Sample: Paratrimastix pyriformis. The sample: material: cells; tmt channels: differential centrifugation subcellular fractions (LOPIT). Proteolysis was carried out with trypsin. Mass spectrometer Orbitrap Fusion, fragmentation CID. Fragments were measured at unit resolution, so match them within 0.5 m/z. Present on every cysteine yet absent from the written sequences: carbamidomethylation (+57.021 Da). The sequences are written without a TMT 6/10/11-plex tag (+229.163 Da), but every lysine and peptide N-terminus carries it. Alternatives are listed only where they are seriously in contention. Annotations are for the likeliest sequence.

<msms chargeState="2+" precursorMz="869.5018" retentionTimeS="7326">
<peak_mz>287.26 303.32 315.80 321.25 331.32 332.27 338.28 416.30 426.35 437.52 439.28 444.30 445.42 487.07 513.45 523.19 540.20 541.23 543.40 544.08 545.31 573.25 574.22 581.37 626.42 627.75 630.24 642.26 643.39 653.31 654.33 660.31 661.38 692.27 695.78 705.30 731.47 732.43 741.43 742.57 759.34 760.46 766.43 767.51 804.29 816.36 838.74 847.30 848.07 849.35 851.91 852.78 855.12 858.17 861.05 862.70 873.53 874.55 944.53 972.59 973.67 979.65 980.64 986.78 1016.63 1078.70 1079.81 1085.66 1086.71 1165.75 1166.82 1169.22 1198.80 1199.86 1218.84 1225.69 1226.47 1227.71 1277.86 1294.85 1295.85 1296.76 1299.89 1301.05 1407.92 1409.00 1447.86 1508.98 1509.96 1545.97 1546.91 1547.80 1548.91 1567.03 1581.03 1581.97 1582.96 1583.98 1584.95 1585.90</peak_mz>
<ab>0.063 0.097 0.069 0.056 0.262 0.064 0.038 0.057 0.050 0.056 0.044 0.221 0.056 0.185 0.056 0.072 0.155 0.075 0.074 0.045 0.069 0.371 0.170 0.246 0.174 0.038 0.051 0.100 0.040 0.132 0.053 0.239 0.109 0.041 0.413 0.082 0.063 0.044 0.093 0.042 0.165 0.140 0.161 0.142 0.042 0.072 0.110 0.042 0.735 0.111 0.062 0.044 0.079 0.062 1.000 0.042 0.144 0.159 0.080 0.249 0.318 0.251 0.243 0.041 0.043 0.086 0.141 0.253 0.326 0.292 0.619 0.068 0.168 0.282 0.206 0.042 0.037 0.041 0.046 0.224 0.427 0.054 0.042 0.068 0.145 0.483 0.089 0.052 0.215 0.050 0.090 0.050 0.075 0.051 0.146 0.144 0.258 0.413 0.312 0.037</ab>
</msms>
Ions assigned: 338.28 [y_2 +YR], 439.28 [y_3 +T], 540.20 [y_4 +T], 653.31 [y_5 +I], 766.43 [y_6 +L], 979.65 [y_8 +NV], 1078.70 [y_9 +V], 1165.75 [y_10 +S], 1294.85 [y_11 +E], 1407.92 [y_12 +I], 331.32 [b_1 +T], 444.30 [b_2 +I], 573.25 [b_3 +E], 660.31 [b_4 +S], 759.34 [b_5 +V], 873.53 [b_6 +N], 972.59 [b_7 +V], 1085.66 [b_8 +L], 1198.80 [b_9 +I], 1299.89 [b_10 +T], 321.25 [y_2-NH3], 523.19 [y_4-NH3], 426.35 [b_2-H2O], 642.26 [b_4-H2O], 741.43 [b_5-H2O], 1545.97 [b_12-H2O], 1546.91 [b_12-NH3], 303.32 [a_1], 416.30 [a_2], 545.31 [a_3], 731.47 [a_5], 445.42 [b_2 13C], 541.23 [y_4 13C], 574.22 [b_3 13C], 643.39 [b_4-H2O 13C], 654.33 [y_5 13C], 661.38 [b_4 13C], 742.57 [b_5-H2O 13C], 1547.80 [b_12-NH3 13C]
Peptide call: TIESVNVLITTYR - 99%
Elemental formula: C75[13C]4H133N18[15N]O24 | Mass error: +0.9 ppm | Measured neutral mass: 1736.989 Da | Residues whose order the peaks leave open: Y12-R13